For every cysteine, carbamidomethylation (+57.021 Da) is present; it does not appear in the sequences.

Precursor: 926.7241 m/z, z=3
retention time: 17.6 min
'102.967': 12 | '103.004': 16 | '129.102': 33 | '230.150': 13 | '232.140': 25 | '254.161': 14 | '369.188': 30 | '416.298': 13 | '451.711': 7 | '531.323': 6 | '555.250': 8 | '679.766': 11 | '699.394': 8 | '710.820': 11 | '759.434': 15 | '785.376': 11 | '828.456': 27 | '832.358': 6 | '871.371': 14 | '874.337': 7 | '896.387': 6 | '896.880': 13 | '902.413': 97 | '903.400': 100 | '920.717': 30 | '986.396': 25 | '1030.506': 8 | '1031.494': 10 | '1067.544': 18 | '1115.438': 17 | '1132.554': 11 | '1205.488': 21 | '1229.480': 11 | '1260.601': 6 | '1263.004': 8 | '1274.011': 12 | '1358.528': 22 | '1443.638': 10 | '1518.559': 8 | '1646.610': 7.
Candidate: RPDGEGCVDENECQTKPGICEN(+0.98)GR - confident, 99%
Modified residues: deamidation on N22
Error: +2.3 ppm
Species: Homo sapiens
Neutral mass: 2777.150 Da
Assigned peaks: y(2) at 232.14 | y(8) at 903.40 | y(9) at 1031.49 | y(11) at 1260.60 | y(12)++ at 710.82 | y(14)++ at 832.36 | y(15)++ at 896.88 | y(21)++ at 1205.49 | y(22)++ at 1263.00 | b(2) at 254.16 | b(3) at 369.19 | b(5) at 555.25 | b(8) at 871.37 | b(9) at 986.40 | b(10) at 1115.44 | b(11) at 1229.48 | b(12) at 1358.53 | b(12)++ at 679.77 | b(13) at 1518.56 | b(14) at 1646.61 | b(15)++ at 874.34 | b(22)++ at 1274.01 | precursor-H2O+++ at 920.72 | internal-TK at 230.15

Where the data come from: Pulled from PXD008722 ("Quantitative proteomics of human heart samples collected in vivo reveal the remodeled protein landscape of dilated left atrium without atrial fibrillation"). Source species: Homo sapiens. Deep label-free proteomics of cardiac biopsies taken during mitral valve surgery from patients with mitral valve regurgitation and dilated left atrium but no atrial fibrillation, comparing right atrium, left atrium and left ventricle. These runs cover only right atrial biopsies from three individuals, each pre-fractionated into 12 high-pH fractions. Experimental condition: material: right atrium biopsy; clinical group: mitral valve regurgitation; fraction: 5. Digestion was done with trypsin. Setup: Q Exactive, HCD.